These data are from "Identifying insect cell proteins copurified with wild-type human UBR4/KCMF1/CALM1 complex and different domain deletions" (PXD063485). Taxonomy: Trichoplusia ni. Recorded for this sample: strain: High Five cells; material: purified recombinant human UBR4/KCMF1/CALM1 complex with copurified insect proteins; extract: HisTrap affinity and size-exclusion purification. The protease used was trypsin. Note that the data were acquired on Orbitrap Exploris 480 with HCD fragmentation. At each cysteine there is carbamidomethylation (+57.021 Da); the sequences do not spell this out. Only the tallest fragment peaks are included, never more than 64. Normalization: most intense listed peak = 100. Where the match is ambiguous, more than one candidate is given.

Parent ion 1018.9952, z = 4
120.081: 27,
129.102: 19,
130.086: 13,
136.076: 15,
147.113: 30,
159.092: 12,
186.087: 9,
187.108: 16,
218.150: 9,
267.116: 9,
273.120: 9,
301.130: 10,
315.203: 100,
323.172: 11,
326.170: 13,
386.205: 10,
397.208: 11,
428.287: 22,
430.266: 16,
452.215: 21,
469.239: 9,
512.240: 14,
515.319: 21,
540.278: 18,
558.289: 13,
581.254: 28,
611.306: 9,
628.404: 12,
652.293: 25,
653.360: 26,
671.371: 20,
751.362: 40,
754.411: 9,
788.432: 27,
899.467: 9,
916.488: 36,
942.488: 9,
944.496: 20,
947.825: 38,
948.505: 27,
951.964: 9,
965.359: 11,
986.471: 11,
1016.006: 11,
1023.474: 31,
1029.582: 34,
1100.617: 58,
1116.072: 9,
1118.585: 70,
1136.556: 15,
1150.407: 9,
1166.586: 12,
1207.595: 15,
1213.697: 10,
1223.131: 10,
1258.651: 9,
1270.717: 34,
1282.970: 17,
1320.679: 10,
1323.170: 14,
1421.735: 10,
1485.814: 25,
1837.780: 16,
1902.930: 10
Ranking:
* VGTQTAITNSNNDGFDSDPPQEEAVSQGIAIQCLSLPAK: 0.90
PTMs: only the fixed ones; Chemical formula: C171H274N48O65S; Calculated mass: 4071.9331 Da; Mass error: +4.6 ppm; Intensity explained: 66%; Backbone bonds with an ion: 17 of 38; Protein match: LOW QUALITY PROTEIN: baculoviral IAP repeat-containing protein 6-like (LOC113492500, A0A7E5VBV7); Protein positions: 691-729; Organism: Trichoplusia ni
Ions assigned: 315.20: y3, 1118.59: y21(2+), 1100.62: y10, 916.49: y8, 1270.72: y12, 1029.58: y9, 147.11: y1, 581.25: internal PPQEE, 788.43: y7, 120.08: Imm-F, 948.51: y18-H2O(2+), 653.36: b7-H2O, 652.29: internal PPQEEA, 1485.81: y14, 428.29: y4, 452.22: internal PPQE, 515.32: y5, 671.37: b7, 129.10: a2, 540.28: b6-H2O, 187.11: internal VS, 1837.78: b18, 558.29: b6, 130.09: y1-NH3, 628.40: y6, 323.17: internal PPQ, 386.21: b4, 1213.70: y11, 218.15: y2, 754.41: b8-H2O, 899.47: y8-NH3, 273.12: internal SQG, 186.09: internal QG, 469.24: b5-H2O